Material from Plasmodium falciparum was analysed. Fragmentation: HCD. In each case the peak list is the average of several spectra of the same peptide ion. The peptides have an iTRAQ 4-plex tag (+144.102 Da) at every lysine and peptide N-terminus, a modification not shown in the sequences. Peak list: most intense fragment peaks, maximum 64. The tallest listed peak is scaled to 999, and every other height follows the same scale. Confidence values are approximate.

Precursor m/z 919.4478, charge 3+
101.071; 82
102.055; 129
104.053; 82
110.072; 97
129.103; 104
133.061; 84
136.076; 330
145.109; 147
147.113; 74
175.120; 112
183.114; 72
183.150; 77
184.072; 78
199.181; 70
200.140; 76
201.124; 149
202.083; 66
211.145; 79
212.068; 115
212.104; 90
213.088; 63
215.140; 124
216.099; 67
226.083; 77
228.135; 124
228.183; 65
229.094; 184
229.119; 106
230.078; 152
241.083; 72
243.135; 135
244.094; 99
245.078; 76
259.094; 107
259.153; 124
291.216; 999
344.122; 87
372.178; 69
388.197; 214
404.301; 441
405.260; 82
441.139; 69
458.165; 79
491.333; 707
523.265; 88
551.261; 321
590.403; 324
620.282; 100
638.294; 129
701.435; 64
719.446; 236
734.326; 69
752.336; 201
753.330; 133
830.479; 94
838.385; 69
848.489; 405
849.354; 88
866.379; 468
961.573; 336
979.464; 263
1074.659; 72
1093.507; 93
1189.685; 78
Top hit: NEYSNNINNNDMDIIEEVSLK, 99%
PTMs: only the fixed ones
Chemical formula: C110[13C]6H186N30[15N]2O43S
Calculated monoisotopic mass: 2755.3214 Da
Explained intensity: 84%
Order not shown by the fragments: N9-M12
Interpreted peaks: 291.216 -> y_1 +K, 404.301 -> y_2 +L, 491.333 -> y_3 +S, 590.403 -> y_4 +V, 719.446 -> y_5 +E, 848.489 -> y_6 +E, 961.573 -> y_7 +I, 1074.659 -> y_8 +I, 1189.685 -> y_9 +D, 259.153 -> b_1 +N, 388.197 -> b_2 +E, 551.261 -> b_3 +Y, 638.294 -> b_4 +S, 752.336 -> b_5 +N, 866.379 -> b_6 +N, 979.464 -> b_7 +I, 1093.507 -> b_8 +N, 701.435 -> y_5-H2O, 830.479 -> y_6-H2O, 620.282 -> b_4-H2O, 734.326 -> b_5-H2O, 849.354 -> b_6-NH3, 523.265 -> a_3, 838.385 -> a_6, 183.114 -> SL-H2O internal, 184.072 -> SN-H2O internal, 200.140 -> NI-CO internal, 201.124 -> SL internal, 202.083 -> SN internal, 215.140 -> IE-CO internal, 228.135 -> NI internal, 229.094 -> NN internal, 229.119 -> DI internal, 230.078 -> ND internal, 241.083 -> EE-H2O internal, 243.135 -> IE internal, 259.094 -> EE internal, 344.122 -> NND internal, 372.178 -> IEE internal, 458.165 -> NNND internal, 102.055 -> imm E, 104.053 -> imm M, 136.076 -> imm Y, 145.109 -> cleaved tag, 753.330 -> b_5 isotope